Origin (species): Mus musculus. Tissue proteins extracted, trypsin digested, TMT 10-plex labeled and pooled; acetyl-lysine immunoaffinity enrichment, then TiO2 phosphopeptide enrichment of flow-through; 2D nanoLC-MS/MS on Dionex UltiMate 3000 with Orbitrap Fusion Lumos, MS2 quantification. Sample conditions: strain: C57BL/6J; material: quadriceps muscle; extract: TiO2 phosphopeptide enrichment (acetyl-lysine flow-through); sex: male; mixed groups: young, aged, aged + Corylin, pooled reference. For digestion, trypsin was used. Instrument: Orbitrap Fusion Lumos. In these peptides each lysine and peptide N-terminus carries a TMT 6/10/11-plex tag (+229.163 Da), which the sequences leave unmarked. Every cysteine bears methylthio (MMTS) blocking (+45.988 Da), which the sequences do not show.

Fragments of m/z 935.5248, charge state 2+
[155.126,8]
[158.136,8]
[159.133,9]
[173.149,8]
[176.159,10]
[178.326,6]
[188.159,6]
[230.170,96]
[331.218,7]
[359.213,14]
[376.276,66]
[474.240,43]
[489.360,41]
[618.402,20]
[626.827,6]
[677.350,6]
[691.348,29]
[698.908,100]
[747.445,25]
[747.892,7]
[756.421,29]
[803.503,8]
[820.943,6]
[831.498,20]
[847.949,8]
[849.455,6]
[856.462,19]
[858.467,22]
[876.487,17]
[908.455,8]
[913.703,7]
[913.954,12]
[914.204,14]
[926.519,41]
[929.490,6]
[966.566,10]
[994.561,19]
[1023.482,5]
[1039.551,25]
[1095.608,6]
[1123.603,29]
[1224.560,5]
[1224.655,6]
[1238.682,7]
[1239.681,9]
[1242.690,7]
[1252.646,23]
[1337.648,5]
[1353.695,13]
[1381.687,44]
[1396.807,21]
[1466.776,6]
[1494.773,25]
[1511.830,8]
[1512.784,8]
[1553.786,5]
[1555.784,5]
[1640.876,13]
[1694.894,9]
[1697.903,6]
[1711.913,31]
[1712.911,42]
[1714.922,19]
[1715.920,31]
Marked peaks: 376.276: y1 +K, 489.360: y2 +I, 618.402: y3 +E, 747.445: y4 +E, 876.487: y5 +E, 1039.551: y6 +Y, 1396.807: y7 +K, 698.908: y7++, 1511.830: y8 +D, 756.421: y8++, 359.213: b1 +E, 474.240: b2 +D, 831.498: b3 +K, 994.561: b4 +Y, 1123.603: b5 +E, 1252.646: b6 +E, 626.827: b6++, 1381.687: b7 +E, 691.348: b7++, 1494.773: b8 +I, 747.892: b8++, 331.218: a1, 803.503: a3, 966.566: a4, 1095.608: a5, 1224.655: a6, 1353.695: a7, 1466.776: a8, 926.519: p-H2O++, 230.170: tag ion
Suggested sequence: EDKYEEEIK
Reliability: near certain
Mods: only the fixed ones; Chemical formula: C75[13C]12H139N14[15N]3O27; Mass error: +0.6 ppm; Cleavages seen: 8 of 8; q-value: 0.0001; Residues whose order the peaks leave open: none